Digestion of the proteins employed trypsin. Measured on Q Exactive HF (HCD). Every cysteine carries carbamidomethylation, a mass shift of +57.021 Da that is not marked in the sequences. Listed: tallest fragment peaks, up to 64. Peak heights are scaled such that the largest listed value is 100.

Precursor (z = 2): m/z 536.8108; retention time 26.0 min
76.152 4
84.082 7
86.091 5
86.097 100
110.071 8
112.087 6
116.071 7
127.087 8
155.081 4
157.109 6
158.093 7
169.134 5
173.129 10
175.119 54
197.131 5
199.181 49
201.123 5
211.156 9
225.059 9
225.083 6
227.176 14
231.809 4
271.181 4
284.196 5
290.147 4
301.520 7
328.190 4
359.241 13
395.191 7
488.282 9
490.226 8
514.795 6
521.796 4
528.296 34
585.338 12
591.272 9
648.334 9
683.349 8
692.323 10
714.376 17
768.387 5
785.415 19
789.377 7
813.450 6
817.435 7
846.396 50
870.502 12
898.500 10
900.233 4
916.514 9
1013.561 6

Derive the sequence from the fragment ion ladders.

Charge 2+ and m/z 536.8108 put the neutral mass of the precursor at 1071.607 Da.

y ladder as read from the C-terminus, with water plus a proton (19.018) as the base:
y1 175.119: +156.101 = R
y3 359.241: +184.122 = a gap that may be A + L/I (this step gives no order)
y4 488.282: +129.041 = E
y(n) 817.435: +329.153 = a gap of unknown composition
y(n) 916.514: +99.079 = V
Remaining mass between the last y ion and MH+: 156.10 = R

Take a proton (1.007) as the start and read the b series from the N-terminus:
b(n) 585.338: +584.331 = a gap of unknown composition
b(n) 714.376: +129.038 = E
b(n) 785.415: +71.039 = A
b(n) 898.500: +113.085 = L/I
Taking water and the last b ion from MH+ leaves 156.10 = R

From these steps alone: RV(329.153 Da)EALR. L stands for leucine or isoleucine, which have the same mass.

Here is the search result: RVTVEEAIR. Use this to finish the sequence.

Gap 329.153 -> TVE (329.159)
The peptide's calculated mass is 1071.604 Da.

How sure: 99%
What each peak is: L/I immonium = 86.097; R-NH3 immonium = 112.087; y1-H2O+ = 157.109; y1-NH3+ = 158.093; internal VT-CO = 173.129; y1+ = 175.119; internal VT = 201.123; y2-NH3+ = 271.181; y3+ = 359.241; y4+ = 488.282; parent-NH3++ = 528.296; b5+ = 585.338; b6+ = 714.376; b7-NH3+ = 768.387; b7+ = 785.415; y7+ = 817.435; a8+ = 870.502; b8+ = 898.500; y8+ = 916.514
Further peaks fit a co-eluting peptide: IIGPTTAEDR, 2+, precursor 536.79. Ions: b2+ = 227.176; b3+ = 284.196; y2+ = 290.147; y4+ = 490.226; y5+ = 591.272; y6+ = 692.323; y7+ = 789.377; y8+ = 846.396